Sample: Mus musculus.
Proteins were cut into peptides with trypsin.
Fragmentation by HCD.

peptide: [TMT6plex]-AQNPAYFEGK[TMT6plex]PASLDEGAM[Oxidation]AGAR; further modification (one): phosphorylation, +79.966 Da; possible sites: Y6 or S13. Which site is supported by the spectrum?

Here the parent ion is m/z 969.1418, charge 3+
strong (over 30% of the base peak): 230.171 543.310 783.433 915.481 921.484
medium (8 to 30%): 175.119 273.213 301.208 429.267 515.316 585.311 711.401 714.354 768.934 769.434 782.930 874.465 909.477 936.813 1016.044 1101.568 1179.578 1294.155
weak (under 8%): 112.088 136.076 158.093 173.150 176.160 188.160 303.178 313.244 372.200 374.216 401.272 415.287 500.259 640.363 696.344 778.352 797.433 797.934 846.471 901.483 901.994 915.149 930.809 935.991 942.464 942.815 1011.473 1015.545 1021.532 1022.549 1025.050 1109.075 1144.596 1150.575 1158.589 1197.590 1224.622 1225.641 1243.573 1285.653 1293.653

The fragment evidence, b10++ at 782.930, b6 at 874.465 and b8 at 1150.575, agrees with S13 but not with Y6. The residue carrying it is S13: [TMT6plex]-AQNPAYFEGK[TMT6plex]PAS[Phospho]LDEGAM[Oxidation]AGAR.

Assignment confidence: almost certain, 99%
Fragment assignments: y1 +R 175.12; y3 +GA 303.18; y4 +A 374.22; y8 778.35; b1 +[TMT6plex]-A 301.21; b2 +Q 429.27; b3 +N 543.31; b4 +P 640.36; b5 +A 711.40; b6 +Y 874.47; b7 +F 1021.53; b8 +E 1150.58; b10++ +GK[TMT6plex] 782.93; y1-NH3 158.09; y7-CH4SO 585.31; y8-CH4SO 714.35; y10-CH4SO 942.46; y13-H3PO4 1243.57; b13-H3PO4++ 901.48; b15-H3PO4++ 1015.55; a1 273.21; a2 401.27; a3 515.32; a6 846.47; imm. R-NH3 112.09; imm. Y 136.08; intact tag 230.17; b10++ M+1 783.43; b15-H3PO4++ M+1 1016.04